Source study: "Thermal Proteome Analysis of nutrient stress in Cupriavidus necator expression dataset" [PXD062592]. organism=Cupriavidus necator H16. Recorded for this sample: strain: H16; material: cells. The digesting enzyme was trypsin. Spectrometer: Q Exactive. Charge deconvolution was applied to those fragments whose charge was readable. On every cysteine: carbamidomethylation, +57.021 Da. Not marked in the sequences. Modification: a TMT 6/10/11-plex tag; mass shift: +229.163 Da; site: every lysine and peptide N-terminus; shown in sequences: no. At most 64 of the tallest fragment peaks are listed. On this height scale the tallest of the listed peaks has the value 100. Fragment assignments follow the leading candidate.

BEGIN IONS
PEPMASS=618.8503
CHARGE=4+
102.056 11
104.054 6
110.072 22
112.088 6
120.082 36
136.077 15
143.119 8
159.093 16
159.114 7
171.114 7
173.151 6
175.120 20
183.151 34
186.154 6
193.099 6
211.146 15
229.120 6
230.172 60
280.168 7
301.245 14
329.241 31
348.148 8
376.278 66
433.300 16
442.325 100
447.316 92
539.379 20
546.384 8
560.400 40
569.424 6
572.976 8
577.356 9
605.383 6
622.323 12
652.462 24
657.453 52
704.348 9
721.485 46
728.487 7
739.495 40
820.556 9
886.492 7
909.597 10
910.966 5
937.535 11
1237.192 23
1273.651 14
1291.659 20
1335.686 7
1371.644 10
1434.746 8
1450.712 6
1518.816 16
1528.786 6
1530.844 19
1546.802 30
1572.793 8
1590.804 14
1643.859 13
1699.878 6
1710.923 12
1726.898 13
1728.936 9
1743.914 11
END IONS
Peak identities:
376.278: y1
447.316: y2
560.400: y3
657.453: y4
728.487: y5
1335.686: y11
1450.712: y12
910.966: y16++
329.241: b1
442.325: b2
539.379: b3
652.462: b4
739.495: b5
909.597: b7
1546.802: b13
1643.859: b14
721.485: b5-H2O
820.556: b6-H2O
1528.786: b13-H2O
1726.898: b15-H2O
301.245: a1
1518.816: a13
143.119: int. VA-CO
171.114: int. VA
183.151: int. LP-CO
211.146: int. LP
229.120: int. LD
230.172: intact tag
Likeliest peptide: VLPLSVALDANGEPTAPLAK, carrying a calcium ion in place of two protons (+37.947 Da) at an undetermined site
Estimated confidence: 0.90
Source protein: Glycine--tRNA ligase beta subunit (glyS, Q0KEA0) | Location: 79-98 | Protein's organism: Cupriavidus necator | Precursor neutral mass: 2471.372 Da